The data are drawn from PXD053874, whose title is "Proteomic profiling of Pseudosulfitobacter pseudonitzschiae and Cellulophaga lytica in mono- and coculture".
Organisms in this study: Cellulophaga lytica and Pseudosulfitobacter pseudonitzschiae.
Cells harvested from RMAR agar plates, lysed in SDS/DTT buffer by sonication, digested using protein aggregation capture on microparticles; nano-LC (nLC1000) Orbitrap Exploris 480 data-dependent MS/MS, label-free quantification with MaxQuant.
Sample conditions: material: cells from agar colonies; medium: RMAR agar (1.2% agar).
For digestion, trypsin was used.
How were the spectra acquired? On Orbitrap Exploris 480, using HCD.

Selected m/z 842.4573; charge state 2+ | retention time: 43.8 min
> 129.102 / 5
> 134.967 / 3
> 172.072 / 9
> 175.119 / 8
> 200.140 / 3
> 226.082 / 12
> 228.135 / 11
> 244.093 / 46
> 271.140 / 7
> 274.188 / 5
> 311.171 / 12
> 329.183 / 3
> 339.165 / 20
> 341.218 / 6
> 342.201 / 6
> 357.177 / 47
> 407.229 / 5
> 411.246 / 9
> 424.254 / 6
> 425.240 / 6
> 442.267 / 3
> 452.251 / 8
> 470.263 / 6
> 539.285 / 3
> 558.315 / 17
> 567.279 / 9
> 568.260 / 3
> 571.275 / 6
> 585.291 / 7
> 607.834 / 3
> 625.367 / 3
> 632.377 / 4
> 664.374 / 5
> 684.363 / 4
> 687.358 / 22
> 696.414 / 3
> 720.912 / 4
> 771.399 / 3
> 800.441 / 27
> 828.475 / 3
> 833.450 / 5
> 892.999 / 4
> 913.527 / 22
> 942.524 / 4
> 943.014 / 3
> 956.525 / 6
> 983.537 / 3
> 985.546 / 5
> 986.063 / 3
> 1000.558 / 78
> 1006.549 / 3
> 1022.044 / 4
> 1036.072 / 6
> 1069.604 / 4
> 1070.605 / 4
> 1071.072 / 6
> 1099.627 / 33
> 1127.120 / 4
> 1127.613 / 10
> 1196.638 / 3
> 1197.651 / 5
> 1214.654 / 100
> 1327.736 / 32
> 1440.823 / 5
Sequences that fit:
  ENLIDVSLLEFHVR: very strong, 99%
Chemical formula: C76H122N20O23
Error: +0.5 ppm
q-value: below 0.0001
Protein: Glutamine--tRNA ligase (Celly_1323, F0RHA9)
Position in protein: 321-334
Fragment matches: y1 (175.12); int. NL-CO (200.14); b2-H2O (226.08); int. NL (228.14); b2 (244.09); y2 (274.19); a3 (329.18); b3-H2O (339.17); int. NLI (341.22); int. LID (342.20); b3 (357.18); y3 (411.25); a4 (442.27); b4-H2O (452.25); b4 (470.26); y4 (558.32); b5-H2O (567.28); b5-NH3 (568.26); b5 (585.29); y10++ (607.83); y11++ (664.37); b6 (684.36); y5 (687.36); y12++ (720.91); y6 (800.44); precursor-H2O++ (833.45); y7 (913.53); y8-NH3 (983.54); y8 (1000.56); y9 (1099.63); y10-H2O (1196.64); y10 (1214.65); y11 (1327.74); y12 (1440.82)